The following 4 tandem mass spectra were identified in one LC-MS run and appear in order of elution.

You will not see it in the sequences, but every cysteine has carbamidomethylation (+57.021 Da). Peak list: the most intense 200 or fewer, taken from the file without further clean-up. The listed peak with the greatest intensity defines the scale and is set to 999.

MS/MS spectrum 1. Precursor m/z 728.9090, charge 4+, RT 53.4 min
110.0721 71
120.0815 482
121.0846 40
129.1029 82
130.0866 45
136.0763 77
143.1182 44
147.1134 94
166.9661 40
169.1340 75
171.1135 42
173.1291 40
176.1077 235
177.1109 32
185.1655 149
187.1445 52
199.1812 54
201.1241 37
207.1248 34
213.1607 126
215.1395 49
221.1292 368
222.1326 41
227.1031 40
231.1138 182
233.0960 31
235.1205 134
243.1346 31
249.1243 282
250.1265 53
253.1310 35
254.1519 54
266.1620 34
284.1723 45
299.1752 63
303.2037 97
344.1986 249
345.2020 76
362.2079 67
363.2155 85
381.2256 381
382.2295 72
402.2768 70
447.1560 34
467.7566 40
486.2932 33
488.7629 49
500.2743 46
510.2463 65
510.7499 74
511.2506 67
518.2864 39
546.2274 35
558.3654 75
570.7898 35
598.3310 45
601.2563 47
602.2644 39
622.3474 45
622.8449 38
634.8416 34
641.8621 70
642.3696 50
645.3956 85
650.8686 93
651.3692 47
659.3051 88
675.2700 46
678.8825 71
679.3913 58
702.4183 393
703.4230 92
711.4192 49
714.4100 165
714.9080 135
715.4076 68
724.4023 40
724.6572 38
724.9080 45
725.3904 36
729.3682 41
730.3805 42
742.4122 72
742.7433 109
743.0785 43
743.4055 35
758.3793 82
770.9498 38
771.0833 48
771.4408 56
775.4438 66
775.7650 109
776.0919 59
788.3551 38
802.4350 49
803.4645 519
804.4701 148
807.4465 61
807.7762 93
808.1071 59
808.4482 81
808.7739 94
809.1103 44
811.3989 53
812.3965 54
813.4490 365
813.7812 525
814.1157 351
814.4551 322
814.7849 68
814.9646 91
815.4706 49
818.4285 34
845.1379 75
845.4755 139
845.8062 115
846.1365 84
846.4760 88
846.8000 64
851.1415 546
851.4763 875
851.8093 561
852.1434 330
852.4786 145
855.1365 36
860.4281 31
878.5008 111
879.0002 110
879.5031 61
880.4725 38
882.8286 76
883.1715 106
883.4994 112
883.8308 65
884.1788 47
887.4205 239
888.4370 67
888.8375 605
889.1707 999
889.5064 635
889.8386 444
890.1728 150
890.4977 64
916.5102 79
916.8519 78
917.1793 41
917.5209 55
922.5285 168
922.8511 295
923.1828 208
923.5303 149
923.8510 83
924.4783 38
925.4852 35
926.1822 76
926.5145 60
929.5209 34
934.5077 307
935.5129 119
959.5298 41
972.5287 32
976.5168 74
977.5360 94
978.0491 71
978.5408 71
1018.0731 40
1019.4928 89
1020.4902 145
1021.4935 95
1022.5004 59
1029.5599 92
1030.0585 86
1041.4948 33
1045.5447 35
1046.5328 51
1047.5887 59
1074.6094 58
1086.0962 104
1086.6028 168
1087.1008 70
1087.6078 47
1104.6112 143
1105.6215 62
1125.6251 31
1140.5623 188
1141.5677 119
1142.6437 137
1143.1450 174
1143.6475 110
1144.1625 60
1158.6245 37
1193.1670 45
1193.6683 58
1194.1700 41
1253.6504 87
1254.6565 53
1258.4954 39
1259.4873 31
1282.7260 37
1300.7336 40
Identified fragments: {"147.1134": "y1 +K", "284.1723": "y2 +H", "381.2256": "y3 +P", "518.2864": "y4 +H", "622.3474": "y10++", "678.8825": "y11++ +L", "714.4100": "y12++ +A", "770.9498": "y13++ +I", "878.5008": "y16++ +GAS", "977.5360": "y18++ +PT", "742.4122": "y20+++ +RD", "775.4438": "y21+++ +V", "813.4490": "y22+++ +N", "851.1415": "y23+++ +L", "888.8375": "y24+++ +I", "922.5285": "y25+++ +T", "249.1243": "b2 +FT", "362.2079": "b3 +I", "959.5298": "b8", "922.8511": "b25+++", "129.1029": "y1-H2O", "130.0866": "y1-NH3", "266.1620": "y2-H2O", "363.2155": "y3-H2O", "500.2743": "y4-H2O", "1104.6112": "y20-NH3++", "231.1138": "b2-H2O", "344.1986": "b3-H2O", "634.8416": "b12-NH3++", "221.1292": "a2", "724.4023": "prec-H2O++++", "724.6572": "prec-NH3++++", "173.1291": "internal SI-CO", "187.1445": "internal TI-CO", "201.1241": "internal SI", "207.1248": "internal HP-CO", "215.1395": "internal TI", "235.1205": "internal HP", "110.0721": "imm(H)", "120.0815": "imm(F)", "121.0846": "imm(F) isotope", "222.1326": "a2 isotope", "250.1265": "b2 isotope", "345.2020": "b3-H2O isotope", "382.2295": "y3 isotope", "622.8449": "y10++ isotope", "714.9080": "y12++ isotope", "715.4076": "y12++ 2nd isotope", "724.9080": "prec-NH3++++ isotope", "742.7433": "y20+++ isotope", "743.0785": "y20+++ 2nd isotope", "813.7812": "y22+++ isotope", "814.1157": "y22+++ 2nd isotope", "814.4551": "y22+++ 3rd isotope", "851.4763": "y23+++ isotope", "851.8093": "y23+++ 2nd isotope", "852.1434": "y23+++ 3rd isotope", "879.0002": "y16++ isotope", "879.5031": "y16++ 2nd isotope", "889.1707": "y24+++ isotope", "889.5064": "y24+++ 2nd isotope", "889.8386": "y24+++ 3rd isotope", "923.1828": "b25+++ isotope"}
Peptide candidates:
* FTILNVRDPTGASIALFTARLHHPHK [99%]

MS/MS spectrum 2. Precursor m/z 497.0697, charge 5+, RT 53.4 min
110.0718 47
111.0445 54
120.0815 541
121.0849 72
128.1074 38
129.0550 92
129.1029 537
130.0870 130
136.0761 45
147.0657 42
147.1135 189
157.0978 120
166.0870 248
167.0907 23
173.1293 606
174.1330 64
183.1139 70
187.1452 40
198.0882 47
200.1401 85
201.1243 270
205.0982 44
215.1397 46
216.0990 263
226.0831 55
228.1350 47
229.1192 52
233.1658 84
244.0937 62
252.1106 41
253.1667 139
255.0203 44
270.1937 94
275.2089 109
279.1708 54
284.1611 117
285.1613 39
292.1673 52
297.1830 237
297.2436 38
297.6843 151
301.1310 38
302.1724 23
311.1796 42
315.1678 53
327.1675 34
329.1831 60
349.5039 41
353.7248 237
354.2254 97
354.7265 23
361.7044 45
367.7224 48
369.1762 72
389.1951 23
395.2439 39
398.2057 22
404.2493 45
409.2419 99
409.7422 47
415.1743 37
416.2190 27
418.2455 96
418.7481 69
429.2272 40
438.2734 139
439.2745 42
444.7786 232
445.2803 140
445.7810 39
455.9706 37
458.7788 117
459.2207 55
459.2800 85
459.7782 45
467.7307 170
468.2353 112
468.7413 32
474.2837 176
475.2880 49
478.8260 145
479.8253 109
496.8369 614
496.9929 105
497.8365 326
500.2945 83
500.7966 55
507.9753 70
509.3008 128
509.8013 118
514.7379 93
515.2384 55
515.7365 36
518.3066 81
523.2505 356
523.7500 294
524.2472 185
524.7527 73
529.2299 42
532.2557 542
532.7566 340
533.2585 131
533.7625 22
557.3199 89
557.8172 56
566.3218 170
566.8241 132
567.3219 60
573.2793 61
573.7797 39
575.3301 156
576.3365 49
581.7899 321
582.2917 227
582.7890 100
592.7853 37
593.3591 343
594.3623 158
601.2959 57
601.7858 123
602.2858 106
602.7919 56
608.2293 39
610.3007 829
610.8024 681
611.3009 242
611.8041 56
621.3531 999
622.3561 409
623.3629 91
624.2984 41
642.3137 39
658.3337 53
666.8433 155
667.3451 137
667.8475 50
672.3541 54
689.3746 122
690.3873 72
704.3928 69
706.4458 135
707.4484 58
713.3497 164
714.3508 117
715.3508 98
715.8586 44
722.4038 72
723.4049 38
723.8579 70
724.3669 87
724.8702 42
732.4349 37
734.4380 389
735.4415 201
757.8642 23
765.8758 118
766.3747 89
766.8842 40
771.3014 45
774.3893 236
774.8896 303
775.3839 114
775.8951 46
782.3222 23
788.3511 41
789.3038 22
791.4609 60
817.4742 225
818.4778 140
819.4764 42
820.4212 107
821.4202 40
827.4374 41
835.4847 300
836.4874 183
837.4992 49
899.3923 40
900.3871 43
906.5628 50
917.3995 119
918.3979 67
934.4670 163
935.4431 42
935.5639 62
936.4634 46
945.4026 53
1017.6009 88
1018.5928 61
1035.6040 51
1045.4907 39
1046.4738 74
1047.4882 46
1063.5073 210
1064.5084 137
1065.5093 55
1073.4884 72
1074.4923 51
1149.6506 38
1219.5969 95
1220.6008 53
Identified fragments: {"147.1135": "y1 +K", "275.2089": "y2 +K", "438.2734": "y3 +Y", "575.3301": "y4 +H", "689.3746": "y5 +N", "820.4212": "y6 +M", "934.4670": "y7 +N", "467.7307": "y7++", "1063.5073": "y8 +E", "532.2557": "y8++", "581.7899": "y9++ +V", "1219.5969": "y10 +G", "610.3007": "y10++", "666.8433": "y11++ +L", "723.8579": "y12++ +N", "774.3893": "y13++ +T", "270.1937": "b2 +IR", "474.2837": "b4 +FG", "621.3531": "b5 +F", "311.1796": "b5++", "734.4380": "b6 +L", "367.7224": "b6++", "835.4847": "b7 +T", "418.2455": "b7++", "1035.6040": "b9 +VT", "518.3066": "b9++", "1149.6506": "b10 +N", "129.1029": "y1-H2O", "130.0870": "y1-NH3", "557.3199": "y4-H2O", "672.3541": "y5-NH3", "459.2207": "y7-NH3++", "1045.4907": "y8-H2O", "1046.4738": "y8-NH3", "523.2505": "y8-H2O++", "573.2793": "y9-NH3++", "601.2959": "y10-H2O++", "601.7858": "y10-NH3++", "658.3337": "y11-NH3++", "765.8758": "y13-NH3++", "253.1667": "b2-NH3", "302.1724": "b5-H2O++", "817.4742": "b7-H2O", "409.2419": "b7-H2O++", "458.7788": "b8-H2O++", "1017.6009": "b9-H2O", "509.3008": "b9-H2O++", "566.3218": "b10-H2O++", "593.3591": "a5", "706.4458": "a6", "157.0978": "internal GV", "173.1293": "internal TV-CO", "183.1139": "internal TV-H2O", "187.1452": "internal LT-CO", "198.0882": "internal TN-H2O", "200.1401": "internal NL-CO", "201.1243": "internal TV", "205.0982": "internal FG", "215.1397": "internal LT", "216.0990": "internal TN", "226.0831": "internal EN-H2O", "228.1350": "internal NL", "229.1192": "internal VE", "244.0937": "internal EN", "252.1106": "internal NH", "292.1673": "internal YK", "301.1310": "internal HY", "315.1678": "internal VTN", "329.1831": "internal TNL", "415.1743": "internal NHY", "416.2190": "internal TVTN", "429.2272": "internal HYK", "110.0718": "imm(H)", "120.0815": "imm(F)", "136.0761": "imm(Y)", "121.0849": "imm(F) isotope", "174.1330": "internal TV-CO isotope", "409.7422": "b7-H2O++ isotope", "418.7481": "b7++ isotope", "439.2745": "y3 isotope", "459.2800": "b8-H2O++ isotope", "459.7782": "b8-H2O++ 2nd isotope", "468.2353": "y7++ isotope", "468.7413": "y7++ 2nd isotope", "475.2880": "b4 isotope", "509.8013": "b9-H2O++ isotope", "523.7500": "y8-H2O++ isotope", "524.2472": "y8-H2O++ 2nd isotope", "524.7527": "y8-H2O++ 3rd isotope", "532.7566": "y8++ isotope", "533.2585": "y8++ 2nd isotope", "533.7625": "y8++ 3rd isotope", "566.8241": "b10-H2O++ isotope", "567.3219": "b10-H2O++ 2nd isotope", "573.7797": "y9-NH3++ isotope", "576.3365": "y4 isotope", "582.2917": "y9++ isotope", "582.7890": "y9++ 2nd isotope", "594.3623": "a5 isotope", "602.2858": "y10-NH3++ isotope", "602.7919": "y10-NH3++ 2nd isotope", "610.8024": "y10++ isotope", "611.3009": "y10++ 2nd isotope", "611.8041": "y10++ 3rd isotope", "622.3561": "b5 isotope", "623.3629": "b5 2nd isotope", "667.3451": "y11++ isotope", "667.8475": "y11++ 2nd isotope", "707.4484": "a6 isotope", "735.4415": "b6 isotope", "766.3747": "y13-NH3++ isotope", "774.8896": "y13++ isotope", "818.4778": "b7-H2O isotope", "819.4764": "b7-H2O 2nd isotope", "821.4202": "y6 isotope", "836.4874": "b7 isotope", "1064.5084": "y8 isotope", "1065.5093": "y8 2nd isotope", "1220.6008": "y10 isotope"}
Peptide candidates:
* IRFGFLTVTNLGVENMNHYKK [99%]

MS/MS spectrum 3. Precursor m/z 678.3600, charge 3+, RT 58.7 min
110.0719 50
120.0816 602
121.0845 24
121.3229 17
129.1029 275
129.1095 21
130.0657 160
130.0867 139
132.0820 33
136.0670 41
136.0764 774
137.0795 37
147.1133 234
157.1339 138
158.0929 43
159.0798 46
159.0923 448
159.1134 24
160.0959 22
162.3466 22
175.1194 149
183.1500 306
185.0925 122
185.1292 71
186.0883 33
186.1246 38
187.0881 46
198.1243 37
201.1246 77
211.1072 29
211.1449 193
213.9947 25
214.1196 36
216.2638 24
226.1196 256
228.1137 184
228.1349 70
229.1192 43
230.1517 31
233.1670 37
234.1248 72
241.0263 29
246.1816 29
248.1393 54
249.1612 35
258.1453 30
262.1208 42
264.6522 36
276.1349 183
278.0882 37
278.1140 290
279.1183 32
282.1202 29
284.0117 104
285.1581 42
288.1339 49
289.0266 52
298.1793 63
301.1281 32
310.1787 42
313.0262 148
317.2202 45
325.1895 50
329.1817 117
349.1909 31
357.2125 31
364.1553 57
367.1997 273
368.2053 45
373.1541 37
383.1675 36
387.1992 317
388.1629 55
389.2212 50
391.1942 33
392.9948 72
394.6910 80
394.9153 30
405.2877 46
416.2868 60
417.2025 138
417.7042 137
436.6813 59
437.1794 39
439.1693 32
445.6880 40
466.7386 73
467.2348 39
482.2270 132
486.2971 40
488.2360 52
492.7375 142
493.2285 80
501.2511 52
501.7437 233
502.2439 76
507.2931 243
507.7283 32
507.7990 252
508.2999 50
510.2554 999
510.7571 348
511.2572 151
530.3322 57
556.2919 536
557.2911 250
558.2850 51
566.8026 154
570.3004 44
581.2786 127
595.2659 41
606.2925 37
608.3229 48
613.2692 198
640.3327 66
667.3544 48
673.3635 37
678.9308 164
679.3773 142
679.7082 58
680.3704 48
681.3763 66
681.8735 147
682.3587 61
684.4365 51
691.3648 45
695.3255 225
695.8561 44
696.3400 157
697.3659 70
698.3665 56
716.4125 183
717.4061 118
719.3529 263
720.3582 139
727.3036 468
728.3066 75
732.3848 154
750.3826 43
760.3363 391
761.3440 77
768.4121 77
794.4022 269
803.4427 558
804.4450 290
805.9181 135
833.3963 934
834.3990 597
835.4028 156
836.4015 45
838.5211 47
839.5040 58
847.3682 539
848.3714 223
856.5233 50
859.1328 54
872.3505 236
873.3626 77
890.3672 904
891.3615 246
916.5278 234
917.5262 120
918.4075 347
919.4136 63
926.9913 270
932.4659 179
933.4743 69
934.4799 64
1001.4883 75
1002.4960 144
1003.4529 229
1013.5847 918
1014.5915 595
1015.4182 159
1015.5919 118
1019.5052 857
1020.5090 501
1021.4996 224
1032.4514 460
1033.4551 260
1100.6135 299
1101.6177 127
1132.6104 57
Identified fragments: {"147.1133": "y1 +K", "246.1816": "y2 +V", "317.2202": "y3 +A", "159.1134": "y3++", "416.2868": "y4 +V", "530.3322": "y5 +N", "716.4125": "y6 +W", "803.4427": "y7 +S", "916.5278": "y8 +L", "1013.5847": "y9 +P", "507.2931": "y9++", "1100.6135": "y10 +S", "129.1029": "y1-H2O", "130.0867": "y1-NH3", "1003.4529": "b8-NH3", "285.1581": "internal NVA", "298.1793": "internal SPL", "329.1817": "internal TVQ", "388.1629": "internal SWN", "501.2511": "internal LSWN", "697.3659": "internal PLSWNV", "136.0764": "imm(Y)", "159.0923": "imm(W)", "137.0795": "imm(Y) isotope", "160.0959": "imm(W) isotope", "507.7990": "y9++ isotope", "508.2999": "y9++ 2nd isotope", "698.3665": "internal PLSWNV isotope", "804.4450": "y7 isotope", "917.5262": "y8 isotope", "1014.5915": "y9 isotope", "1015.5919": "y9 2nd isotope", "1101.6177": "y10 isotope"}
Peptide candidates:
* (+42.01)-WTVQYNVSPLSWNVAVK [99%]

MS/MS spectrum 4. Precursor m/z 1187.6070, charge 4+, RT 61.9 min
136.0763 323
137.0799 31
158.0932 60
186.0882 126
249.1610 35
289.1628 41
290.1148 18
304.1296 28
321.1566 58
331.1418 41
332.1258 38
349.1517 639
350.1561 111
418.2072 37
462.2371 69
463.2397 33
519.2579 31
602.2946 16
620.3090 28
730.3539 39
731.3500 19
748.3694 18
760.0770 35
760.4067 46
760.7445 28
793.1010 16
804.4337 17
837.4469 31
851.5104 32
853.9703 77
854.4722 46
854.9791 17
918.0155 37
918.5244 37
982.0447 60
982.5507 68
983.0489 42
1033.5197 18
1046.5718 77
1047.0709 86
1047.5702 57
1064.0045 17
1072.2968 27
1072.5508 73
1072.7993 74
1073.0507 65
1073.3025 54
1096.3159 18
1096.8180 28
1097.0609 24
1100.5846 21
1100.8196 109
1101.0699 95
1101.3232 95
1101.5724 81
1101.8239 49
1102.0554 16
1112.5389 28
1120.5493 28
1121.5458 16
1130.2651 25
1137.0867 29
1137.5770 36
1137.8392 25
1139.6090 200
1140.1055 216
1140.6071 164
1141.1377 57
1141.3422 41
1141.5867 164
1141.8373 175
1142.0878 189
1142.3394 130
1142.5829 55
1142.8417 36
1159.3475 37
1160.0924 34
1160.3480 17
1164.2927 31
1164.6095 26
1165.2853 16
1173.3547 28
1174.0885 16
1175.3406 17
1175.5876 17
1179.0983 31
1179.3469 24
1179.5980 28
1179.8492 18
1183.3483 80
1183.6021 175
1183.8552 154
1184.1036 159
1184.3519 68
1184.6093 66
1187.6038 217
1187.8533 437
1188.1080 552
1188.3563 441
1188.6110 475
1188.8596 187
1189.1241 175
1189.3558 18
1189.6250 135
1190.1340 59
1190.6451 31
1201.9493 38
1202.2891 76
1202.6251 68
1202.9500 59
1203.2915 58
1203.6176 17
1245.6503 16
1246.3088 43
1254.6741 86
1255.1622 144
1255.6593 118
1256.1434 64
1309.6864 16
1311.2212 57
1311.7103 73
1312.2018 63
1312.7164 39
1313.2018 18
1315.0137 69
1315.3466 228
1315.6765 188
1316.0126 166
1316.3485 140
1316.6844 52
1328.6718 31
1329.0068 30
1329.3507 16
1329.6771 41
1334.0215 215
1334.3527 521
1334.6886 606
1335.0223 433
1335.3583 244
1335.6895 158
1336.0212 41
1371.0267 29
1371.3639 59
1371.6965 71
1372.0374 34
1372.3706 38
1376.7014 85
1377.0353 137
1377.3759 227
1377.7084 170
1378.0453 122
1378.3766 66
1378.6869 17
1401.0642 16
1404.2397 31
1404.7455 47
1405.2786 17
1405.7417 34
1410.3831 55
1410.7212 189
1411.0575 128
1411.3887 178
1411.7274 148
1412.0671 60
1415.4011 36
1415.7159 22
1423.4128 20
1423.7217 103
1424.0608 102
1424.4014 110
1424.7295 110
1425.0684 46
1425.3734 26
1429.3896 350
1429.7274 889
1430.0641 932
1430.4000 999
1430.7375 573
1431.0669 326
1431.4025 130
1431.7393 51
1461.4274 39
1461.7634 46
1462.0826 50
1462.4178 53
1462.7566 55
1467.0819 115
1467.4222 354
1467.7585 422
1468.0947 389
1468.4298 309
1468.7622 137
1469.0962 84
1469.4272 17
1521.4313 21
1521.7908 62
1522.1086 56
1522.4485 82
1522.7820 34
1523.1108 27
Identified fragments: {"289.1628": "y3 +GGR", "418.2072": "y4 +E", "804.4337": "y14++", "853.9703": "y15++ +V", "918.0155": "y16++ +K", "982.0447": "y17++ +Q", "1046.5718": "y18++ +E", "1139.6090": "y19++ +W", "760.0770": "y19+++", "793.1010": "y20+++ +V", "1254.6741": "y21++ +M", "1311.2212": "y22++ +L", "1404.2397": "y23++ +W", "1130.2651": "y27+++", "1201.9493": "y29+++ +NT", "1315.0137": "y32+++ +PLE", "1334.0215": "y33+++ +G", "1376.7014": "y34+++ +Q", "1410.3831": "y35+++ +T", "1429.3896": "y36+++ +G", "1467.0819": "y37+++ +I", "1521.4313": "y38+++ +Y", "1141.3422": "y38++++", "186.0882": "b2 +NA", "349.1517": "b3 +Y", "462.2371": "b4 +I", "519.2579": "b5 +G", "620.3090": "b6 +T", "748.3694": "b7 +Q", "1064.0045": "b18++", "1120.5493": "b19++ +L", "1401.0642": "b35+++", "1378.6869": "y12-NH3", "1245.6503": "y21-H2O++", "331.1418": "b3-H2O", "332.1258": "b3-NH3", "602.2946": "b6-H2O", "730.3539": "b7-H2O", "158.0932": "a2", "321.1566": "a3", "1183.3483": "prec-NH3++++", "1187.6038": "prec++++", "136.0763": "imm(Y)", "137.0799": "imm(Y) isotope", "350.1561": "b3 isotope", "463.2397": "b4 isotope", "760.4067": "y19+++ isotope", "760.7445": "y19+++ 2nd isotope", "854.4722": "y15++ isotope", "854.9791": "y15++ 2nd isotope", "918.5244": "y16++ isotope", "982.5507": "y17++ isotope", "983.0489": "y17++ 2nd isotope", "1047.0709": "y18++ isotope", "1047.5702": "y18++ 2nd isotope", "1140.1055": "y19++ isotope", "1140.6071": "y19++ 2nd isotope", "1141.5867": "y38++++ isotope", "1141.8373": "y38++++ 2nd isotope", "1142.0878": "y38++++ 3rd isotope", "1183.6021": "prec-NH3++++ isotope", "1183.8552": "prec-NH3++++ 2nd isotope", "1184.1036": "prec-NH3++++ 3rd isotope", "1187.8533": "prec++++ isotope", "1188.1080": "prec++++ 2nd isotope", "1188.3563": "prec++++ 3rd isotope", "1202.2891": "y29+++ isotope", "1202.6251": "y29+++ 2nd isotope", "1202.9500": "y29+++ 3rd isotope", "1315.3466": "y32+++ isotope", "1315.6765": "y32+++ 2nd isotope", "1316.0126": "y32+++ 3rd isotope", "1334.3527": "y33+++ isotope", "1334.6886": "y33+++ 2nd isotope", "1335.0223": "y33+++ 3rd isotope", "1377.0353": "y34+++ isotope", "1377.3759": "y34+++ 2nd isotope", "1377.7084": "y34+++ 3rd isotope", "1404.7455": "y23++ isotope", "1410.7212": "y35+++ isotope", "1411.0575": "y35+++ 2nd isotope", "1411.3887": "y35+++ 3rd isotope", "1429.7274": "y36+++ isotope", "1430.0641": "y36+++ 2nd isotope", "1430.4000": "y36+++ 3rd isotope", "1467.4222": "y37+++ isotope", "1467.7585": "y37+++ 2nd isotope", "1468.0947": "y37+++ 3rd isotope"}
Peptide candidates:
* NAYIGTQGPLENTYRDFWLMVWEQKVLVIVMTTRFEEGGR [99%]

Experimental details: Sample organism: Homo sapiens. Proteolytic enzyme: trypsin. Method used for fragmentation: HCD.